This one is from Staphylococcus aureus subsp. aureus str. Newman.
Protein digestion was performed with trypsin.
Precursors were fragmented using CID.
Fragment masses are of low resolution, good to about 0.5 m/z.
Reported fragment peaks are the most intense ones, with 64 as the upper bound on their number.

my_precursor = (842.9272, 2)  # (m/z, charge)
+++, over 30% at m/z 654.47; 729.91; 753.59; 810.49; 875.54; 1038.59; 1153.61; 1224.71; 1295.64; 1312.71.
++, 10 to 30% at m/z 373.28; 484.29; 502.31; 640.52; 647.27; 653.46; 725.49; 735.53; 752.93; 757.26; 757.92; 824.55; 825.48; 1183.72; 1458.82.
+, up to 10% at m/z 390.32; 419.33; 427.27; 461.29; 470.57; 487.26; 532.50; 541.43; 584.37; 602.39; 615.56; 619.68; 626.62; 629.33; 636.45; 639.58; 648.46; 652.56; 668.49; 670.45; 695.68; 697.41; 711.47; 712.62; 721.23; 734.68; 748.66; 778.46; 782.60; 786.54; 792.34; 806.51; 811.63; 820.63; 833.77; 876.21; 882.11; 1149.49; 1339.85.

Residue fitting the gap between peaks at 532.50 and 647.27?
Gap 114.77: aspartate (D), residue mass 115.03.

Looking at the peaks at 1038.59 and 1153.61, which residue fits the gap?
With a residue mass of 115.03, aspartate (D) matches the gap of 115.02.

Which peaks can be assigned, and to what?
  373.28 y3
  502.31 y4
  778.46 y6
  875.54 y7
  1038.59 y8
  1153.61 y9
  1224.71 y10
  1295.64 y11
  1458.82 y12
  729.91 y12(2+)
  786.54 y13(2+)
  390.32 b3
  461.29 b4
  532.50 b5
  647.27 b6
  810.49 b7
  1183.72 b10
  1312.71 b11
  484.29 y4-H2O
  629.33 b6-H2O
  811.63 b7 13C

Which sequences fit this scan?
{"ILYAADYPYIEPEK": "confident"}

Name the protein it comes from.
Amidohydrolase family protein (NWMN_2479, A0A0H3KJ04), residues 290 to 303.

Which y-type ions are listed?
y3, y4, y6, y7, y8, y9, y10, y11, y12 and y13.

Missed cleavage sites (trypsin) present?
The peptide contains none.

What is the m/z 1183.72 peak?
It is b10 at m/z 1183.72: the first 10 residues (ILYAADYPYI), charge 1+.